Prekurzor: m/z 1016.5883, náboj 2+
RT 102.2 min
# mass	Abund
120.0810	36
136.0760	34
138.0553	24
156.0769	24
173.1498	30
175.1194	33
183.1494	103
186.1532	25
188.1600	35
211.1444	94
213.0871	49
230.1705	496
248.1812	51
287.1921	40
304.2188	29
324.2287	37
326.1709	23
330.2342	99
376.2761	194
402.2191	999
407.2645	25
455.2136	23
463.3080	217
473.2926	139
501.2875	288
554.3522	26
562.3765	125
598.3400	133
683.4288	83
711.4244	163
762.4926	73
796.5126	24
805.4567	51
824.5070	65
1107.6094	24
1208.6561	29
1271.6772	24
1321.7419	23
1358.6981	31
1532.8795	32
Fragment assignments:
376.28	y1
463.31	y2
562.38	y3
762.49	y5
1107.61	y8
1208.66	y9
1321.74	y10
287.19	b1
402.22	b2
501.29	b3
598.34	b4
711.42	b5
824.51	b6
473.29	a3
683.43	a5
796.51	a6
183.15	int(PI-CO)
211.14	int(PI)
324.23	int(PIL)
230.17	whole tag
Suggested sequence: [TMT6plex]-GDVPILTTEDSIVSK[TMT6plex]
Match confidence: 0.99
Runners-up: none
Calculated mass: 2031.1505 Da
Error: +5.7 ppm
Intensity explained: 83%
Cleavages seen: 11 of 14
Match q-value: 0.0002
Taxon: Mus musculus
Observed mass: 2031.162 Da
Residues the ladder does not order: T8-D10, S11-I12

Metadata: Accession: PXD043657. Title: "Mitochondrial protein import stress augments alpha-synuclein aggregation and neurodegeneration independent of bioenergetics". organism=Mus musculus. Triton X-100 insoluble spinal cord fraction, EasyPep trypsin/Lys-C digestion, TMT labelling, pooled, high-pH reversed-phase fractionation into 8 fractions, 135 min nanoLC gradient, Orbitrap Fusion Lumos, MS2 at 50k resolution. Conditions of this sample: material: spinal cord, Triton X-100 insoluble fraction; extract: 0.5% Triton X-100 insoluble fraction. Peptides were produced with trypsin as the protease. Instrument of acquisition: Orbitrap Fusion Lumos.